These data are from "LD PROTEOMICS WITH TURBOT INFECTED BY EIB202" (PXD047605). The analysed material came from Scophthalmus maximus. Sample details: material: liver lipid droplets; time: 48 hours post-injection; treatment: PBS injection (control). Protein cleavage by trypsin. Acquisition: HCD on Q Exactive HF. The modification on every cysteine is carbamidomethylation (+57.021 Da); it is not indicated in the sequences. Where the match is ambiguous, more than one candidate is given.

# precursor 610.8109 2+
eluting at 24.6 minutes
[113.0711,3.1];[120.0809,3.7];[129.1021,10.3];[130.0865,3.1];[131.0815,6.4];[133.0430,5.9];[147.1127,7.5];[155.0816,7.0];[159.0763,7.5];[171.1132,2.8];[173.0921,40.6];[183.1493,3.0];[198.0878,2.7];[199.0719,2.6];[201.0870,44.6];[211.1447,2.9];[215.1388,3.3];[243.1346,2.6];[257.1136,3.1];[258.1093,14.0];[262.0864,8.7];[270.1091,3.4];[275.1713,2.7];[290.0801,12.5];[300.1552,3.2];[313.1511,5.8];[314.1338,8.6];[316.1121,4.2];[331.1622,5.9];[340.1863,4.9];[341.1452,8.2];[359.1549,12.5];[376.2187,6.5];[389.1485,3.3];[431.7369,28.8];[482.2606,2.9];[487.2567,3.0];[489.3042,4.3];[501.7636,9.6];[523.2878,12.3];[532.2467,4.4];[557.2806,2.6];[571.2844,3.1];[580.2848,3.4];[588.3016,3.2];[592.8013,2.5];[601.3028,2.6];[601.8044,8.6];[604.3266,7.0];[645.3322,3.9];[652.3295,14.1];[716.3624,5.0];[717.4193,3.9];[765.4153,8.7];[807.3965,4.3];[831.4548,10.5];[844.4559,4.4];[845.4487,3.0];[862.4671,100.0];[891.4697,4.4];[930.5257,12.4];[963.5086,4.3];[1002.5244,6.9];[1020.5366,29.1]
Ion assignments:
ion	m/z
y1 +K	147.1127
y2 +Q	275.1713
y3 +T	376.2187
y4 +F	523.2878
y5 +E	652.3295
y6 +L	765.4153
y7 +P	862.4671
y7^2	431.7369
y8 +T	963.5086
y8^2	482.2606
y9 +G	1020.5366
b2 +AE	201.0870
b3 +G	258.1093
b4 +T	359.1549
y1-18	129.1021
y1-17	130.0865
y7-18	844.4559
y9-18	1002.5244
y9-18^2	501.7636
b4-18	341.1452
a2	173.0921
a4	331.1622
parent-18^2	601.8044
internal GT-28	131.0815
internal GT	159.0763
internal PL-28	183.1493
internal PL	211.1447
internal LE-28	215.1388
internal LE	243.1346
internal PLE	340.1863
internal PLEF	487.2567
internal PLEFT	588.3016
internal PLEFTQ	716.3624
F immonium	120.0809
Call: AEGTPLEFTQK (high)
Modifications: none | Formula: C54H85N13O19 | Theoretical neutral mass: 1219.6085 Da | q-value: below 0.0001 | Precursor neutral mass: 1219.607 Da